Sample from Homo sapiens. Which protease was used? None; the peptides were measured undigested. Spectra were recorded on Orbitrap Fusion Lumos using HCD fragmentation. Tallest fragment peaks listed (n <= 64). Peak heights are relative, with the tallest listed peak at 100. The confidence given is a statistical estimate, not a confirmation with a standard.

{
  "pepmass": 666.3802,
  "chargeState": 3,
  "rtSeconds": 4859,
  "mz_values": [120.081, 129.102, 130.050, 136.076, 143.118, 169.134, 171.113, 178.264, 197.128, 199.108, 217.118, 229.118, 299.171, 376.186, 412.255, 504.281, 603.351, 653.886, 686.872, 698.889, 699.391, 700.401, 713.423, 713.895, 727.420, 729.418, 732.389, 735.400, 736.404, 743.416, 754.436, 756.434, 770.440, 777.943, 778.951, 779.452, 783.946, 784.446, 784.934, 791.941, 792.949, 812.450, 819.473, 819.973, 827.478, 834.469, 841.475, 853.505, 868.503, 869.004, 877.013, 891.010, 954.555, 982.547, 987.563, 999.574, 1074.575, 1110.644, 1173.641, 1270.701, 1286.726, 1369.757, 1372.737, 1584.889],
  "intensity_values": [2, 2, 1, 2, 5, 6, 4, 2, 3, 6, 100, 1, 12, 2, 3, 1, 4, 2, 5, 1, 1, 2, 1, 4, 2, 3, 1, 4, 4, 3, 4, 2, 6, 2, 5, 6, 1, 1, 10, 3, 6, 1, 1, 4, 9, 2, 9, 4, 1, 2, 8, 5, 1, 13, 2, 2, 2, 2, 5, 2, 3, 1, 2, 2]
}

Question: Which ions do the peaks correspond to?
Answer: y(2) = 217.118 | y(12)(2+) = 700.401 | b(2) = 171.113 | b(3) = 299.171 | b(4) = 412.255 | b(6) = 754.436 | b(7) = 853.505 | b(8) = 982.547 | b(9) = 1110.644 | b(11) = 1372.737 | b(11)(2+) = 686.872 | b(12)(2+) = 743.416 | b(13) = 1584.889 | b(13)(2+) = 792.949 | b(14)(2+) = 841.475 | b(15)(2+) = 891.010 | y(2)-18 = 199.108 | y(13)-17(2+) = 784.934 | b(13)-18(2+) = 783.946 | a(2) = 143.118 | a(8) = 954.555 | internal-VP-28 = 169.134 | internal-VP = 197.128 | internal-VE = 229.118 | internal-FDL = 376.186 | internal-VEKF = 504.281 | F immonium = 120.081 | b(13)-18(2+) M+1 = 784.446

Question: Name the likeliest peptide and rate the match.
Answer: GLQIWRVEKFDLVPVPT
Assignment confidence: very strong, 99%

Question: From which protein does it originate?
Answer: Gelsolin (GSN, P06396), residues 67 to 83.

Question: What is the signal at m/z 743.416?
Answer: Assignment for m/z 743.416: b(12)(2+), i.e. the first 12 residues (GLQIWRVEKFDL), charge 2+.

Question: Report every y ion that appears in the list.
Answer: y2 and y12.

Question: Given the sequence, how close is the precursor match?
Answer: The theoretical m/z is 666.3788, which gives an error of +2.1 ppm.